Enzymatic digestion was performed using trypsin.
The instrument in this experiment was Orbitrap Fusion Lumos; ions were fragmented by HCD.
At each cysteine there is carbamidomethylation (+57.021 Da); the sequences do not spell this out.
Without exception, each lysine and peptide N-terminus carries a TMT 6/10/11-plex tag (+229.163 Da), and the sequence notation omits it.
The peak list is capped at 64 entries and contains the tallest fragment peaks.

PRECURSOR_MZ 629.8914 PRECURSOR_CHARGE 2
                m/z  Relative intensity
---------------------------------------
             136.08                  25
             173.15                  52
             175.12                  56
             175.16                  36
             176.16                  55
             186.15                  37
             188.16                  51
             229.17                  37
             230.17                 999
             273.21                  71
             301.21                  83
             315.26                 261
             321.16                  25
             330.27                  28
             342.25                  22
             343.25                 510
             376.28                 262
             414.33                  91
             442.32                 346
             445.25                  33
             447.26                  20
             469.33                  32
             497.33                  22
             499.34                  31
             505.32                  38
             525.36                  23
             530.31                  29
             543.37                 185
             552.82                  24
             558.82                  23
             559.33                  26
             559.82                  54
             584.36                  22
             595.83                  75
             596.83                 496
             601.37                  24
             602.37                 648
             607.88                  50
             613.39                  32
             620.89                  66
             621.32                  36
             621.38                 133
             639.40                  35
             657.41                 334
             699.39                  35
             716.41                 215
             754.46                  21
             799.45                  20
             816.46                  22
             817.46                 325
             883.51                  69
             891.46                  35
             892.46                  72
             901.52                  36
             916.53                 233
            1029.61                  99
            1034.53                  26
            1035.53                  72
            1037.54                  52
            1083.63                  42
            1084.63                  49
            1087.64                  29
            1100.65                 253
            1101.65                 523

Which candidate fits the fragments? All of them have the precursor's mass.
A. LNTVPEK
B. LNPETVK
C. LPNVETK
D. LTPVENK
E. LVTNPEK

Answer: E (LVTNPEK). Ion matches (b and y): 8 for A, 4 for B, 4 for C, 4 for D and 12 for E.

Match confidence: 0.99
Peaks accounted for:
376.28 y(1)
505.32 y(2)
602.37 y(3)
716.41 y(4)
817.46 y(5)
916.53 y(6)
343.25 b(1)
442.32 b(2)
543.37 b(3)
657.41 b(4)
754.46 b(5)
883.51 b(6)
584.36 y(3)-18
699.39 y(4)-17
799.45 y(5)-18
525.36 b(3)-18
639.40 b(4)-18
315.26 a(1)
414.33 a(2)
620.89 prec-18^2+
621.38 prec-17^2+
230.17 tag ion